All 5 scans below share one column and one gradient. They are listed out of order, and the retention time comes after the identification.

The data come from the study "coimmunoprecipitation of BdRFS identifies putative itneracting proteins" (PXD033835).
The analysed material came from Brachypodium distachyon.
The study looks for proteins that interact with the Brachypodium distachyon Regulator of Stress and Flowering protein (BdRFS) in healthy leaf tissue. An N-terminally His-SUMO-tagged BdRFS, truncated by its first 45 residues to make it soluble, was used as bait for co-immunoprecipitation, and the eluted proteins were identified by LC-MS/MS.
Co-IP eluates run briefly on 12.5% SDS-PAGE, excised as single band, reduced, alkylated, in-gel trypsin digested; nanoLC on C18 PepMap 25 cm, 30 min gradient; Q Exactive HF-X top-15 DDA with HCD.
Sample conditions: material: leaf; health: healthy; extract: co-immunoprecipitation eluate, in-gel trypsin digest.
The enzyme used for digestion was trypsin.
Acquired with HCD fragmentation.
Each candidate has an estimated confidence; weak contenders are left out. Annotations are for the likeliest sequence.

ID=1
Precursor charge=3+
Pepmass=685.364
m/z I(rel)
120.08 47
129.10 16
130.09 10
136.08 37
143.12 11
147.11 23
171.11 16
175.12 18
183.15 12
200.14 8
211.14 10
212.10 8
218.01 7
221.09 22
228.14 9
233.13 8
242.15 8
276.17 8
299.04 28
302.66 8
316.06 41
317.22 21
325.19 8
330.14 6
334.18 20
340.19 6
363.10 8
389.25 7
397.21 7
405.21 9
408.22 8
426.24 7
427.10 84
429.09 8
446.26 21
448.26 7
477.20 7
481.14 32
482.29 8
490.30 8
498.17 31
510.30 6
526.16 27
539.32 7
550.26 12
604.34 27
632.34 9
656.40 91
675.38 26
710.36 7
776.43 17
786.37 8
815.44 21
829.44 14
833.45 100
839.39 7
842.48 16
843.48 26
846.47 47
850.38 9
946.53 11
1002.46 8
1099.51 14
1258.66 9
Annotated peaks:
175.12: y1
276.17: y2
389.25: y3
490.30: y4
604.34: y5
675.38: y6
776.43: y7
833.45: y8
946.53: y9
221.09: b2
334.18: b3
405.21: b4
632.34: b7
815.44: y8-H2O
408.22: y8-H2O++
228.14: internal AGV
242.15: internal GLA
330.14: internal TNN
120.08: immonium F
136.08: immonium Y
Match: YGLAAGVFTNNLGTANTLTR
Probability: 0.99
Retention time: 26.2 min

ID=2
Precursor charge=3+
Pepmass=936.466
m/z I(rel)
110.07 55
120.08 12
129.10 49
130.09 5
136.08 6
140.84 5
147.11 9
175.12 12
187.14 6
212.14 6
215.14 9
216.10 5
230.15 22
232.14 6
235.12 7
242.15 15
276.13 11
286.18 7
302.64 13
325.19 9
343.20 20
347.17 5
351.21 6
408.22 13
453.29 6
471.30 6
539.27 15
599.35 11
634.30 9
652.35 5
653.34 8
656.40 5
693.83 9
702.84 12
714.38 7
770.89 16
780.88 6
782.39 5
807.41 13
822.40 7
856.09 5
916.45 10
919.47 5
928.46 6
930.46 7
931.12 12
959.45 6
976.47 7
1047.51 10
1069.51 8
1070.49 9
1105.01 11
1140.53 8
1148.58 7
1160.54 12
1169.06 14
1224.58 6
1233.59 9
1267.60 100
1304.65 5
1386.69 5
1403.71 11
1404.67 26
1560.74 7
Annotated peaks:
175.12: y1
653.34: y5
782.39: y6
1069.51: y9
1267.60: y11
634.30: y11++
1404.67: y12
702.84: y12++
1560.74: y14
780.88: y14++
916.45: y17++
1105.01: y20++
1169.06: y21++
856.09: y23+++
242.15: b3
343.20: b4
471.30: b5
599.35: b6
714.38: b7
976.47: b9
1047.51: b10
1148.58: b11
1304.65: b13
1403.71: b14
770.89: b15++
693.83: y12-H2O++
1160.54: y21-NH3++
1224.58: y22-NH3++
325.19: b4-H2O
453.29: b5-H2O
959.45: b9-NH3
1386.69: b14-NH3
930.46: parent-H2O+++
187.14: internal LT-CO
212.14: internal TK-H2O
215.14: internal LT
230.15: internal TK
235.12: internal HP
110.07: immonium H
120.08: immonium F
Match: AGLTKQDFDATVGVHPTSAEEFVTMR
Probability: 0.99
Retention time: 22.6 min

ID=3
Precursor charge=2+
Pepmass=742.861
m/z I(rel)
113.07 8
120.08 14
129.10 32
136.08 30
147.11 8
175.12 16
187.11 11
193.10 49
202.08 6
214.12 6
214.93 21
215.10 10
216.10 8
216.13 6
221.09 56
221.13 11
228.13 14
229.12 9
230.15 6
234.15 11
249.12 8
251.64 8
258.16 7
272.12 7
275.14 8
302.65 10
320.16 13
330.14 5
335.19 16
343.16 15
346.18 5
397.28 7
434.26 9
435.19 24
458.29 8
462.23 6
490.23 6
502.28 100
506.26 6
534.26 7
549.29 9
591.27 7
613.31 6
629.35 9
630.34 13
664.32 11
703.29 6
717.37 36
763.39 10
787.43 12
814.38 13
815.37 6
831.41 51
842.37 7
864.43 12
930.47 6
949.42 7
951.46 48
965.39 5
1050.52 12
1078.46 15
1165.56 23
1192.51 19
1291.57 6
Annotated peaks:
147.11: y1
234.15: y2
335.19: y3
434.26: y4
549.29: y5
664.32: y6
763.39: y7
864.43: y8
951.46: y9
1050.52: y10
1165.56: y11
221.09: b2
320.16: b3
435.19: b4
534.26: b5
129.10: y1-H2O
216.13: y2-H2O
193.10: a2
506.26: a5
136.08: immonium Y
Match: GYVDVSTVDDVTSK
Probability: 0.99
Retention time: 17.0 min

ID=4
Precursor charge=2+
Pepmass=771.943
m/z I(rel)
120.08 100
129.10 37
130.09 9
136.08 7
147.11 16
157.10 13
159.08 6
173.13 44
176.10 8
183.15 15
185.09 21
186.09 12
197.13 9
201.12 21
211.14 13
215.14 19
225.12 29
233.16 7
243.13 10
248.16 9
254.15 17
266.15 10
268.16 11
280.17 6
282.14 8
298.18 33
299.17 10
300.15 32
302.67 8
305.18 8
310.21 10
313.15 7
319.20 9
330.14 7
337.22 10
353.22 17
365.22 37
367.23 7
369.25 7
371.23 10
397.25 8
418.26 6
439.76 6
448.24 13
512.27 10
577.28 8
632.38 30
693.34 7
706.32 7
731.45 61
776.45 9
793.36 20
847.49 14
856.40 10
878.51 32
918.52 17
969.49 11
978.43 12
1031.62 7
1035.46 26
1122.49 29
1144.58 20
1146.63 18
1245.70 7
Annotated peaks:
147.11: y1
305.18: y3
418.26: y4
776.45: y8
847.49: y9
918.52: y10
1031.62: y11
1146.63: y12
1245.70: y13
185.09: b2
298.18: b3
397.25: b4
512.27: b5
129.10: y1-H2O
130.09: y1-NH3
280.17: b3-H2O
157.10: a2
369.25: a4
Match: SPLVDLAASTGLLASK
Probability: 0.99
Probable second peptide in the scan: TVPPAVPGIVFLSGGQSEEEATK, charge 3, m/z 771.74; its peaks: b2 201.12, y2 248.16, y3 319.20, y4 448.24, y5 577.28, y7 793.36, y9 978.43, y10 1035.46, y11 1122.49
Retention time: 28.5 min

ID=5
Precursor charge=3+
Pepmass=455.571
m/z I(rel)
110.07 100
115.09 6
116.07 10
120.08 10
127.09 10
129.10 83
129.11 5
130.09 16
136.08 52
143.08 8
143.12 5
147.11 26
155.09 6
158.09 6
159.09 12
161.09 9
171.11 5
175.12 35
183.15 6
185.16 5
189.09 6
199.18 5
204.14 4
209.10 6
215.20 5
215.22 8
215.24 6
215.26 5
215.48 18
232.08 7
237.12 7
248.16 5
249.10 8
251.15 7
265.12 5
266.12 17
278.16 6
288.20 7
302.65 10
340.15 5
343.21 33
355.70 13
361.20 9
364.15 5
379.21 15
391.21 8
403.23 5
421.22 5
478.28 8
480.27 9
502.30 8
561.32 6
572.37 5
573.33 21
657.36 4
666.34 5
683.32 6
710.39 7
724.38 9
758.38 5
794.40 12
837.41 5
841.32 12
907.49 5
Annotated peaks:
147.11: y1
278.16: y2
758.38: y6
266.12: b2
379.21: b3
478.28: b4
837.41: b7
129.10: y1-H2O
130.09: y1-NH3
249.10: b2-NH3
361.20: b3-H2O
110.07: immonium H
Match: HQIVETEHLMK
Probability: 0.99
Retention time: 6.2 min